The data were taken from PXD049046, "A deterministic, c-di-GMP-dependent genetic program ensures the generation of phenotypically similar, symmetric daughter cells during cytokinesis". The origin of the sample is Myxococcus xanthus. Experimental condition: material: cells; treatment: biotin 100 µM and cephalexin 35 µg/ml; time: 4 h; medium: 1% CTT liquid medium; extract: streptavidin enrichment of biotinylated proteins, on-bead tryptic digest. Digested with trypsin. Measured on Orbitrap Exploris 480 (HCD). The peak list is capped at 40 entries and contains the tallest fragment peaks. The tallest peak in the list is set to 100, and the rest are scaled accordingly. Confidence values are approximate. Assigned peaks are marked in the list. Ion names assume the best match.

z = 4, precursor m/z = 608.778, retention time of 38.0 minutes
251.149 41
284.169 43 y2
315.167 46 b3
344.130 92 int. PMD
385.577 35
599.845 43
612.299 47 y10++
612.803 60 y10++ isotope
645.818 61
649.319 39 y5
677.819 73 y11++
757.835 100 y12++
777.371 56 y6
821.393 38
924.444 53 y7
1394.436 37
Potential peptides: {"NSLPMDFLC(+57.02)MGELFQNNHHK": 0.90}
Elemental formula: C105H158N30O31S3 | Monoisotopic mass: 2431.0871 Da | Share of listed intensity explained: 70% | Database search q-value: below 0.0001 | Precursor neutral mass: 2431.083 Da | Order taken from the database: N1-L3, P4-L8, G11-L13, N16-H18, H19-K20